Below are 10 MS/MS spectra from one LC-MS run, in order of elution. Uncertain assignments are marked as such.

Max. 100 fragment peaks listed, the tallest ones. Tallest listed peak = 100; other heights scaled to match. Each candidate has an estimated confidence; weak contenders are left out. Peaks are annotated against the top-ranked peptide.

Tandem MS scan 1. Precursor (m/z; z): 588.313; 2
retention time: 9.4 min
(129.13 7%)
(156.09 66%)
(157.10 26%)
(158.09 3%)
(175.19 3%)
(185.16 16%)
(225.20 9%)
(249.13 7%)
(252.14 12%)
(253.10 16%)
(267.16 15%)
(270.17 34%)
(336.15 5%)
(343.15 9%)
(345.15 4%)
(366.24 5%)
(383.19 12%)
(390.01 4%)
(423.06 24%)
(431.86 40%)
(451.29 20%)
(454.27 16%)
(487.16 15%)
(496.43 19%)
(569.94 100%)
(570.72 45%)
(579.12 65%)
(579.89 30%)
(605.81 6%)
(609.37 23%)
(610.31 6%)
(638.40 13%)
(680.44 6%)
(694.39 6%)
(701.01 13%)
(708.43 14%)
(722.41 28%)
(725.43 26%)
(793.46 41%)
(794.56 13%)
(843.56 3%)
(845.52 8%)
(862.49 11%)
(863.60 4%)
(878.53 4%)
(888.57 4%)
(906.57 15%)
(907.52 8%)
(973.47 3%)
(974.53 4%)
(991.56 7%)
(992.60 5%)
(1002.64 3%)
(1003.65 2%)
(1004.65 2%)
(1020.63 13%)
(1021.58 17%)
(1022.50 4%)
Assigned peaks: 156.09 (y1); 185.16 (b2); 252.14 (y2-H2O); 253.10 (y2-NH3); 270.17 (y2); 366.24 (y3-NH3); 383.19 (y3); 431.86 (y8++); 451.29 (b4); 454.27 (y4); 496.43 (y9++); 579.12 (prec-H2O++); 609.37 (b6); 610.31 (b6 isotope); 638.40 (y6); 694.39 (a7); 708.43 (y7-NH3); 722.41 (b7); 725.43 (y7); 793.46 (b8); 794.56 (b8 isotope); 845.52 (y8-NH3); 862.49 (y8); 863.60 (y8 isotope); 878.53 (a9); 888.57 (b9-H2O); 906.57 (b9); 907.52 (b9 isotope); 973.47 (y9-H2O); 974.53 (y9-NH3); 991.56 (y9); 1002.64 (b10-H2O); 1020.63 (b10)
Likeliest peptide: ALEHSALAINH
Certainty: confident, 99%
Bond coverage: 9 of 10

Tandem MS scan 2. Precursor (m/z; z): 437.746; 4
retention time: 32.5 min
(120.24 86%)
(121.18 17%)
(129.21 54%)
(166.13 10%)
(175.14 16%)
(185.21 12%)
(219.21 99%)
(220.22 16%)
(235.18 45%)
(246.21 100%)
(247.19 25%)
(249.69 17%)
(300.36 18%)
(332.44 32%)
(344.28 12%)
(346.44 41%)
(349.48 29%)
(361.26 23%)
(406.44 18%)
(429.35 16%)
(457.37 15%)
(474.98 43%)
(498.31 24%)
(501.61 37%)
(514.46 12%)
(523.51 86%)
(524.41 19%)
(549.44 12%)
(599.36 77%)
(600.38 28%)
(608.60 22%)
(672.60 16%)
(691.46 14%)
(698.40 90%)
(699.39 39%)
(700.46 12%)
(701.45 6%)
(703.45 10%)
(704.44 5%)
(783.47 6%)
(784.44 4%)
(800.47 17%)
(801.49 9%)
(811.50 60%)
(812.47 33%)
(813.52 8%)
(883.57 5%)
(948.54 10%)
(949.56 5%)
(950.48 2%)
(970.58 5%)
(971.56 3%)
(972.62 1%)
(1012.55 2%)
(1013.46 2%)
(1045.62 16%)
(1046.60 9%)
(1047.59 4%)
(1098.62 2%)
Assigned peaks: 120.24 (immonium F); 175.14 (y1); 219.21 (a2); 246.21 (y2); 249.69 (y4++); 300.36 (y5++); 361.26 (y3); 406.44 (y7++); 474.98 (y8++); 498.31 (y4); 501.61 (y14+++ or b14+++); 514.46 (y9-H2O++); 523.51 (y9++); 599.36 (y5); 600.38 (y5 isotope); 608.60 (y11++); 672.60 (y12++); 698.40 (y6); 699.39 (y6 isotope); 703.45 (b7); 704.44 (b7 isotope); 783.47 (b8-NH3); 800.47 (b8); 801.49 (b8 isotope); 811.50 (y7); 812.47 (y7 isotope); 948.54 (y8); 949.56 (y8 isotope); 1045.62 (y9); 1046.60 (y9 isotope)
Likeliest peptide: FVGTKGIPHLVTHDAR
Certainty: confident, 99%
Bond coverage: 11 of 15 | Protein's organism: Homo sapiens

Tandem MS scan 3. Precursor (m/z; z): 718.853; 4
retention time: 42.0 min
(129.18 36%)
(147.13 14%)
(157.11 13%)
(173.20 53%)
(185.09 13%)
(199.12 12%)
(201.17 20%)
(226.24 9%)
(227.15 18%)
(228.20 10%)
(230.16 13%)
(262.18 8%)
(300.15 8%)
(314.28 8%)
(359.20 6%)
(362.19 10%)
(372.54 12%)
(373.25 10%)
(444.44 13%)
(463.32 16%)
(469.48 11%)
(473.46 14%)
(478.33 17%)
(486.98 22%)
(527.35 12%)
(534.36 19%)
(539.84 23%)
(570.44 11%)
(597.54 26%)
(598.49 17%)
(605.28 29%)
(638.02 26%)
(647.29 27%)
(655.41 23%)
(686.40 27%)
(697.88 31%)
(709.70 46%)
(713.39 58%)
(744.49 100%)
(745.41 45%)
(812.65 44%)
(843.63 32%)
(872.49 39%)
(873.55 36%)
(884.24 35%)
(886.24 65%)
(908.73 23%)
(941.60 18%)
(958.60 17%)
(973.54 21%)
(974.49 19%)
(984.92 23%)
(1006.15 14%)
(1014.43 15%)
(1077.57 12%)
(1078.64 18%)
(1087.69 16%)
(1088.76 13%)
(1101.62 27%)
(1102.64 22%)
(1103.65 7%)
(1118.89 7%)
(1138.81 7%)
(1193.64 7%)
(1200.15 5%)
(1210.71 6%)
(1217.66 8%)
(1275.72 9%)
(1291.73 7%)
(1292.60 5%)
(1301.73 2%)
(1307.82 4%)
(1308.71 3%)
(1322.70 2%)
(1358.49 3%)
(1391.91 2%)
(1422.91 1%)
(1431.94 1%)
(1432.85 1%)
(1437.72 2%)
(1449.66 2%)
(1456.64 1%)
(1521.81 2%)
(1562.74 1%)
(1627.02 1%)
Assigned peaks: 129.18 (y1-H2O); 147.13 (y1); 173.20 (a2); 201.17 (b2); 362.19 (y3); 463.32 (y4); 534.36 (y5); 744.49 (y7); 745.41 (y7 isotope); 812.65 (y15++); 843.63 (y8); 872.49 (b8); 886.24 (y16++); 941.60 (y9-NH3 or y17-NH3++); 958.60 (y9); 973.54 (b9); 1006.15 (b18-H2O++); 1087.69 (y10); 1088.76 (y10 isotope); 1101.62 (b10); 1102.64 (b10 isotope); 1275.72 (y12); 1449.66 (b13)
Likeliest peptide: SLSRPTTETQFSNM(ox)GMEDVPLATSKK as its M+1 isotope
Certainty: leaning, 80%
Not ruled out: SLSRPTTETQFSNMGM(ox)EDVPLATSKK as its M+1 isotope - doubtful, 15%
Protein's organism: Homo sapiens

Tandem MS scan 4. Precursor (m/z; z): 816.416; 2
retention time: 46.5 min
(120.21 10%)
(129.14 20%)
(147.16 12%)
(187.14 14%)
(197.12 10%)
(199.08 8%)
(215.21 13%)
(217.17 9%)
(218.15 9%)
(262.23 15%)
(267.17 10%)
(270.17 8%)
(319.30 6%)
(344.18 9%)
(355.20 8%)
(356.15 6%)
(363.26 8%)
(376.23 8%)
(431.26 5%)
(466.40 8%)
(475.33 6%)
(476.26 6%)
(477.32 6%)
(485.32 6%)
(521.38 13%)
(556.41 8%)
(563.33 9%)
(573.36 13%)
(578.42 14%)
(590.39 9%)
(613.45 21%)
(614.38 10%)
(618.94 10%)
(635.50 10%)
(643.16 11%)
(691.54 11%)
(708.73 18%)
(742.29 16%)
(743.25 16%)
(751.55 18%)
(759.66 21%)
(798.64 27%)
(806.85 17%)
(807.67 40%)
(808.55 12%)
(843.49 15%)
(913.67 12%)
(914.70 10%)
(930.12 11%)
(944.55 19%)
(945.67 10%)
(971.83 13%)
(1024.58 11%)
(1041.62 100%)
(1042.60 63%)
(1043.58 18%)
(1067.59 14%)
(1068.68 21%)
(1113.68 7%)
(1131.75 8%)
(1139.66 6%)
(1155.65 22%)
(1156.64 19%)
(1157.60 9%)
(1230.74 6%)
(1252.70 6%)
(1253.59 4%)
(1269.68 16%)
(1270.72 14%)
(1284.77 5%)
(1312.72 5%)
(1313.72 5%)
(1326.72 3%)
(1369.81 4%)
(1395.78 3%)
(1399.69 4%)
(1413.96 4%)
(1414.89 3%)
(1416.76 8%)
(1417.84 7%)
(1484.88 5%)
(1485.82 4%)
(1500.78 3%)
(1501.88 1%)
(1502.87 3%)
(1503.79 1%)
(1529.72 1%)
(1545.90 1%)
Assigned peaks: 120.21 (immonium F); 129.14 (y1-H2O); 147.16 (y1); 187.14 (a2); 197.12 (b2-H2O); 215.21 (b2); 344.18 (b3-H2O); 466.40 (y3); 476.26 (b4); 521.38 (y8++); 573.36 (b5-NH3); 578.42 (y9++); 590.39 (b5); 613.45 (y4); 614.38 (y4 isotope); 635.50 (y10++); 742.29 (y5); 759.66 (y12++); 806.85 (prec-H2O++); 843.49 (y6); 944.55 (y7); 945.67 (y7 isotope); 1024.58 (y8-NH3); 1041.62 (y8); 1042.60 (y8 isotope); 1155.65 (y9); 1156.64 (y9 isotope); 1252.70 (y10-NH3); 1253.59 (y10-NH3 isotope); 1269.68 (y10); 1270.72 (y10 isotope); 1399.69 (y11-NH3); 1416.76 (y11); 1417.84 (y11 isotope); 1484.88 (b12); 1485.82 (b12 isotope); 1500.78 (y12-NH3); 1501.88 (y12-NH3 isotope)
Likeliest peptide: LTFNNPTTEFRYK as its M+1 isotope
Certainty: confident, 99%
Bond coverage: 11 of 12 | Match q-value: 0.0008 | Protein's organism: Homo sapiens

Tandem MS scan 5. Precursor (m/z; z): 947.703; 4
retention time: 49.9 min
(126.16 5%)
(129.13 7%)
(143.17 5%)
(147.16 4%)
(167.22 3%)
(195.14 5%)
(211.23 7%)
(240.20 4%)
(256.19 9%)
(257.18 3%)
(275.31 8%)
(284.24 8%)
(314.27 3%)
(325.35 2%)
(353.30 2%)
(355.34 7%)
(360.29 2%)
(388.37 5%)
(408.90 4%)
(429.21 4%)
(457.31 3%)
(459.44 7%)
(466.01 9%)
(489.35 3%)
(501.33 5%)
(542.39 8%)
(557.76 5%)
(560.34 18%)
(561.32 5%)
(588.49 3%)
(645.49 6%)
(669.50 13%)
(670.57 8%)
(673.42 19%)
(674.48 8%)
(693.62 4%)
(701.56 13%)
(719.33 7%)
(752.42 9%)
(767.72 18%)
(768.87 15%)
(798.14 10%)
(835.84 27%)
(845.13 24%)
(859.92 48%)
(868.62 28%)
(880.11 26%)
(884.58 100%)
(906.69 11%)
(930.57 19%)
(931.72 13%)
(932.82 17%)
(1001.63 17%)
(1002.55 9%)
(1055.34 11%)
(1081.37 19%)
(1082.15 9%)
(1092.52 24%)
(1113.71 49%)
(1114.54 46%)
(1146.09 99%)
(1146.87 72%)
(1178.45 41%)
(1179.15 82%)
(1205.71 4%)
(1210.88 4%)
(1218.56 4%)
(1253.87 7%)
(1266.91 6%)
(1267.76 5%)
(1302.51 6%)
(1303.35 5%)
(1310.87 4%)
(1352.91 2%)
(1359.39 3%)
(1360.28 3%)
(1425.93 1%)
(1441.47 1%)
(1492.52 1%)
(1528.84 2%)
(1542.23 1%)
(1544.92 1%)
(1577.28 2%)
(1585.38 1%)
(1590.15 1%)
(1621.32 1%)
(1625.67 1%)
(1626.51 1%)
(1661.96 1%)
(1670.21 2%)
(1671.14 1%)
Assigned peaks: 143.17 (b2); 147.16 (y1); 256.19 (b3); 284.24 (y2); 325.35 (a4); 353.30 (b4); 355.34 (y3); 408.90 (y8++); 466.01 (y9++); 501.33 (y10++); 669.50 (y7); 930.57 (y9); 931.72 (y9 isotope); 1001.63 (y10); 1002.55 (y10 isotope); 1146.09 (y31+++); 1178.45 (y32+++); 1310.87 (b12); 1670.21 (y30++)
Likeliest peptide: AAIPPPVYEEQDRPRS(ph)PTGPSNSFLANM(ox)GGTVAHK
Certainty: tentative, 50%
Not ruled out: AAIPPPVYEEQDRPRSPTGPS(ph)NSFLANM(ox)GGTVAHK - doubtful, 15%; AAIPPPVYEEQDRPRSPTGPSNS(ph)FLANM(ox)GGTVAHK - doubtful, 10%; AAIPPPVY(ph)EEQDRPRSPTGPSNSFLANM(ox)GGTVAHK - doubtful, 5%
Protein's organism: Homo sapiens

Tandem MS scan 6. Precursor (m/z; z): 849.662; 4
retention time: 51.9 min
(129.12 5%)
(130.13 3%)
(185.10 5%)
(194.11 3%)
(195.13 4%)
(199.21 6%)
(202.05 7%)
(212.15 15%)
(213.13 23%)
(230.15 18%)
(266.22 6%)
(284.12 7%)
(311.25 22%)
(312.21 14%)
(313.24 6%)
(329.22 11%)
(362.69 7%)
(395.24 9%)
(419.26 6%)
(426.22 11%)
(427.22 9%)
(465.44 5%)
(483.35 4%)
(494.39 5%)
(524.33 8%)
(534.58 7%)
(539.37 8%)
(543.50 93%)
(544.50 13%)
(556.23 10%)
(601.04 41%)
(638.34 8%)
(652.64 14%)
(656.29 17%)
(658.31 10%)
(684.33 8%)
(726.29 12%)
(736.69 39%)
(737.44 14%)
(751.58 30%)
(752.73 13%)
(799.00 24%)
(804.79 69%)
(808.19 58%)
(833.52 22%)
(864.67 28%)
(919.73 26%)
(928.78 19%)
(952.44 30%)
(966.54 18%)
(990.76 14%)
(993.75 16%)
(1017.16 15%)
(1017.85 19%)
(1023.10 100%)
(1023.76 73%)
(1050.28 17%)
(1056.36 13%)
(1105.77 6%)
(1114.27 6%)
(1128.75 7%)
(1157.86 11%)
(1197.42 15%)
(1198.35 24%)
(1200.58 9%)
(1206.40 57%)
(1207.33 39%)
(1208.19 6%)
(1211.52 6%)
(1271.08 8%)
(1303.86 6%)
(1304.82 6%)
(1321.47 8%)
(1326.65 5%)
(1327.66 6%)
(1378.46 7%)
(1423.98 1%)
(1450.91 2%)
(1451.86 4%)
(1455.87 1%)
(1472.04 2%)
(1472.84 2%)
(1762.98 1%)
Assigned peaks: 212.15 (b2-H2O); 213.13 (b2-NH3); 230.15 (b2); 266.22 (y4++); 311.25 (b3-H2O); 329.22 (b3); 426.22 (b4); 524.33 (b5-NH3); 543.50 (y9++); 601.04 (y10++); 658.31 (y11++); 726.29 (a7); 751.58 (y12++); 804.79 (y20+++); 808.19 (y13++); 864.67 (y14++); 928.78 (y15++); 952.44 (y24+++); 966.54 (b9-H2O); 990.76 (y25+++); 1023.10 (y26+++); 1050.28 (y17++); 1114.27 (y18++); 1157.86 (y19++); 1200.58 (y10); 1206.40 (y20++); 1271.08 (y21++); 1321.47 (y22++); 1378.46 (y23++)
Likeliest peptide: QTVPDVNTEPSQNEQIIWDDPTAREERAR as its M+1 isotope
Certainty: leaning, 65%
Not ruled out: QTVPDVNTEPSQNEQ(deam)IIWDDPTAREERAR - doubtful, 20%; QTVPDVNTEPSQN(deam)EQIIWDDPTAREERAR - doubtful, 10%
Protein's organism: Homo sapiens

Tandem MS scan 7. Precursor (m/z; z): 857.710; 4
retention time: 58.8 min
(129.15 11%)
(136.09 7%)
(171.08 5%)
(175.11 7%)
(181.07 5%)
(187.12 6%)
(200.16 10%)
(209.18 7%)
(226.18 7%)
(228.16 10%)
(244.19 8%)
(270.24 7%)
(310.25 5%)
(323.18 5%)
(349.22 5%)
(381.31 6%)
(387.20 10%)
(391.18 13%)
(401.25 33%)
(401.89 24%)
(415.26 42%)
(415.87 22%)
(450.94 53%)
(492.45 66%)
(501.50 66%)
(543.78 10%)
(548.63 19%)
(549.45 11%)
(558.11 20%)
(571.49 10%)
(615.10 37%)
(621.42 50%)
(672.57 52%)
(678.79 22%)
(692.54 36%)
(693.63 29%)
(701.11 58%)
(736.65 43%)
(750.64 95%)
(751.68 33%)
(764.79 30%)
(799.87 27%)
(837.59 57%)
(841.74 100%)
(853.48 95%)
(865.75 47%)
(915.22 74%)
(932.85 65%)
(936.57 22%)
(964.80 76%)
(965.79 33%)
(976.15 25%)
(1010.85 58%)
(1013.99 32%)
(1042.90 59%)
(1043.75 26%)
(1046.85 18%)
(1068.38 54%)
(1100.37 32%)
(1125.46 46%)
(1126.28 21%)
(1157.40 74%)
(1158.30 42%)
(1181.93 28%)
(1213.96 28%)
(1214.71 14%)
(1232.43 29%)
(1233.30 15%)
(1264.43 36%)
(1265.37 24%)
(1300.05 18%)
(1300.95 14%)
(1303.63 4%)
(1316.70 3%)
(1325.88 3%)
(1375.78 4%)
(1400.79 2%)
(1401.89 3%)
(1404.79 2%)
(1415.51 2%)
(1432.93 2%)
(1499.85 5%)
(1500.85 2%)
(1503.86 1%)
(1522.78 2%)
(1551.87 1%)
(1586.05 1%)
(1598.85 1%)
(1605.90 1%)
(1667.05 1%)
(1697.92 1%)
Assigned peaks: 175.11 (y1); 270.24 (b2); 415.26 (b7++); 450.94 (b8++); 501.50 (b9++); 558.11 (b10++); 571.49 (y15-H2O+++); 615.10 (b11++); 621.42 (b5); 672.57 (b12++); 678.79 (y12++); 692.54 (b6); 701.11 (b13++); 750.64 (b14++); 799.87 (b15++); 865.75 (y15++); 915.22 (y16++); 936.57 (y26+++); 964.80 (y17++); 1013.99 (y18++); 1042.90 (y19++); 1100.37 (y20++); 1157.40 (y21++); 1213.96 (y22++); 1264.43 (y23++); 1300.05 (y24++); 1400.79 (b13); 1499.85 (b14); 1500.85 (b14 isotope); 1598.85 (b15); 1697.92 (b16)
Likeliest peptide: IRHVDAHATLNDGVVVQVM(ox)GLLSNNNQALRR as its M+1 isotope
Certainty: confident, 98%
Bond coverage: 15 of 30 | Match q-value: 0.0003 | Protein's organism: Homo sapiens

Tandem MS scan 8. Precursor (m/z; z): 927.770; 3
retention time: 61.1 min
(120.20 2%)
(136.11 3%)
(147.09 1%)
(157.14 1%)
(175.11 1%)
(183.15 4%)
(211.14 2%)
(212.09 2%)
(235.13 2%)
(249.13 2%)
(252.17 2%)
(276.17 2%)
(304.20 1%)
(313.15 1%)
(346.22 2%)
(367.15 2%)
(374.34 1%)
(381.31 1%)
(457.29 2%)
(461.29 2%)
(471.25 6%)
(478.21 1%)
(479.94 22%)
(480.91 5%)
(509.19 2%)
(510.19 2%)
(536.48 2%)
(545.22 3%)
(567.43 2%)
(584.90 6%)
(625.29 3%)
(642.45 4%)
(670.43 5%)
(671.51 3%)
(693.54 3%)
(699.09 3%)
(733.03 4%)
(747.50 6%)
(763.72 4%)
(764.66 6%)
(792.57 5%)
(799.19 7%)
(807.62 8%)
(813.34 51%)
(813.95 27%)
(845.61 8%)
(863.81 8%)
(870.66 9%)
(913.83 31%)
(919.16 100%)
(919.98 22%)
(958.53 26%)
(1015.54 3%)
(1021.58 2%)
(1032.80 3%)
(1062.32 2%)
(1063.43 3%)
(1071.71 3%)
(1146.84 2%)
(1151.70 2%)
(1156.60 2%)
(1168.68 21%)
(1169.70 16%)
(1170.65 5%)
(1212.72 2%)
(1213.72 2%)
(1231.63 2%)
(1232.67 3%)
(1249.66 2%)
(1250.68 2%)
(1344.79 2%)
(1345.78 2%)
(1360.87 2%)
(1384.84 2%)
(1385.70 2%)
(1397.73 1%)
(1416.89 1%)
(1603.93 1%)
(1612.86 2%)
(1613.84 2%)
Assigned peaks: no assignments
Likeliest peptide: no peptide assigned

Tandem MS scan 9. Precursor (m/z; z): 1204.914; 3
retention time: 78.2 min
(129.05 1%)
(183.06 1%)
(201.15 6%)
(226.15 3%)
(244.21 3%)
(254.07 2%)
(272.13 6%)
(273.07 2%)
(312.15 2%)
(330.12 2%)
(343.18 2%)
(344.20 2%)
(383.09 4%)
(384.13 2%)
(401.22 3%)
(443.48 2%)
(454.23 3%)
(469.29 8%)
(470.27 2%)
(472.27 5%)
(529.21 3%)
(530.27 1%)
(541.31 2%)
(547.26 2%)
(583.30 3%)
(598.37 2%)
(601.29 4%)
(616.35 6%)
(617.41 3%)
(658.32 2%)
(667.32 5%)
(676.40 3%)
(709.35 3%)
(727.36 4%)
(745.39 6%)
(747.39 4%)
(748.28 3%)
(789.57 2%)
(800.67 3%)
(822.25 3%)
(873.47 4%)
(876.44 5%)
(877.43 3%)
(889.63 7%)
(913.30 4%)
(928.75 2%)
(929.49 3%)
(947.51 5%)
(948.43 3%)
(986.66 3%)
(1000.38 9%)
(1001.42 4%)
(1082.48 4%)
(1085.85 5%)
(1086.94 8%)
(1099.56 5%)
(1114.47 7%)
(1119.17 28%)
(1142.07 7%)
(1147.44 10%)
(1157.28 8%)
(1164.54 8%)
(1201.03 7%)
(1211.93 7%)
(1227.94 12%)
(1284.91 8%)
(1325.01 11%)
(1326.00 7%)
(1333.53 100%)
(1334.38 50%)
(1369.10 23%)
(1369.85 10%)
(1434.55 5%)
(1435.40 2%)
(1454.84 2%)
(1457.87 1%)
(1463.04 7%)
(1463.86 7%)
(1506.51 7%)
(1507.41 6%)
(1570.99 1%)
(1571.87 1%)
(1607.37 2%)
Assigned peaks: 201.15 (b2); 272.13 (b3); 383.09 (b4-H2O); 401.22 (b4); 454.23 (b5-H2O); 469.29 (y4); 470.27 (y4 isotope); 472.27 (b5); 583.30 (b6-H2O); 598.37 (y5-H2O); 601.29 (b6); 616.35 (y5); 617.41 (y5 isotope); 873.47 (y7); 876.44 (b9); 877.43 (b9 isotope); 947.51 (b10); 948.43 (b10 isotope); 986.66 (y8); 1000.38 (y18++); 1099.56 (y9); 1227.94 (y23++); 1284.91 (y25++); 1325.01 (y26-NH3++); 1333.53 (y26++); 1369.10 (y27++); 1457.87 (y12); 1506.51 (y30++)
Likeliest peptide: EAAEAESGMAPGGPGEGDGSLVNASRDLLKEFPQPK as its M+1 isotope
Certainty: tentative, 60%
Not ruled out: EAAEAESGMAPGGPGEGDGSLVN(deam)ASRDLLKEFPQPK - tentative, 40%
Protein's organism: Homo sapiens

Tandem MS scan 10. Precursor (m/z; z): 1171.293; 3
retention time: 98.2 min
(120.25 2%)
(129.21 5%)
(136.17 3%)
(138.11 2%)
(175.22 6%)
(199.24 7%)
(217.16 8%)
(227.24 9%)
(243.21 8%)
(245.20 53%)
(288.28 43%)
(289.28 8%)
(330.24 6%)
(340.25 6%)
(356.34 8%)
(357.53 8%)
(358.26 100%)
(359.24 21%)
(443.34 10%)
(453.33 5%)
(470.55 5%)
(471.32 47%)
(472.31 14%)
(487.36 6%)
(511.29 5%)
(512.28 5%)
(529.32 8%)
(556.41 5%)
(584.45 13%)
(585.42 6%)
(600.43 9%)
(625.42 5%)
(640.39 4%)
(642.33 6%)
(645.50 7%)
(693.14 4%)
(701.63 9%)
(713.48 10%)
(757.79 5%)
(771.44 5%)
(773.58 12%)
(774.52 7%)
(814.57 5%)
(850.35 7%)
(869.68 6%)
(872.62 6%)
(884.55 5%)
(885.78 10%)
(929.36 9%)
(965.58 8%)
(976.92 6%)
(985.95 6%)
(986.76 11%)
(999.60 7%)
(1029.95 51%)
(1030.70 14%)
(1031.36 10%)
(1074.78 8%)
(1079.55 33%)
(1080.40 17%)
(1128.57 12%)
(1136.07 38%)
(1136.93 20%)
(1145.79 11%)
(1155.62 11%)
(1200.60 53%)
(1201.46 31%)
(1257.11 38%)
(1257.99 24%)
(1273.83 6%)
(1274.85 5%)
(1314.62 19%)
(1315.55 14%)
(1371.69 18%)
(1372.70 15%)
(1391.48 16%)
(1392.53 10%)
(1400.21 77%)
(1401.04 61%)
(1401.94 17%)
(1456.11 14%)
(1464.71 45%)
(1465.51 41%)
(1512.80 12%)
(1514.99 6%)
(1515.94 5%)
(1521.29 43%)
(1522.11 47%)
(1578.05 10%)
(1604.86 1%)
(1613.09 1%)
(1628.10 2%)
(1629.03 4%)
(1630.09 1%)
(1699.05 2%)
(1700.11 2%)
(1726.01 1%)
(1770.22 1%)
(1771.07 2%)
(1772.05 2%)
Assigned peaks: 175.22 (y1); 217.16 (a2); 245.20 (b2); 288.28 (y2); 330.24 (a3); 340.25 (b3-H2O); 358.26 (b3); 359.24 (b3 isotope); 443.34 (a4); 453.33 (b4-H2O); 471.32 (b4); 472.31 (b4 isotope); 487.36 (y8++); 556.41 (a5); 584.45 (b5); 585.42 (b5 isotope); 645.50 (y5); 701.63 (y12++); 713.48 (b6); 773.58 (y6); 774.52 (y6 isotope); 814.57 (y14++); 872.62 (y7); 884.55 (b8); 885.78 (y16++); 929.36 (y17++); 986.76 (y18++); 999.60 (b9); 1029.95 (y19++); 1074.78 (y9); 1079.55 (y20++); 1136.07 (y21++); 1145.79 (y10); 1200.60 (y22++); 1257.11 (y23++); 1273.83 (y11); 1274.85 (y11 isotope); 1314.62 (y24++); 1371.69 (y25++); 1391.48 (y26-H2O++); 1400.21 (y26++); 1464.71 (y27++); 1514.99 (y13); 1515.94 (y13 isotope); 1521.29 (y28++); 1578.05 (y29++); 1628.10 (y14); 1699.05 (y15); 1700.11 (y15 isotope); 1770.22 (y16); 1771.07 (y16 isotope)
Likeliest peptide: DELILEGNDIELVSN(deam)SAALIQQATTVKNKDIR
Certainty: tentative, 60%
Not ruled out: DELILEGNDIELVSNSAALIQ(deam)QATTVKNKDIR - doubtful, 5%

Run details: Species: Homo sapiens. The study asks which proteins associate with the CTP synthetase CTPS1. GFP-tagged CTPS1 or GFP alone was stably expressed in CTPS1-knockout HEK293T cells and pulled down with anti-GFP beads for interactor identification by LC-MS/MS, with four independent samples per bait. Sample conditions: strain: HEK293T; material: cells; extract: GFP-Trap immunoprecipitate, on-bead tryptic digest. Digestion: trypsin. Acquisition: HCD on Orbitrap Fusion. Low-resolution MS/MS; allow 0.5 m/z on fragment masses.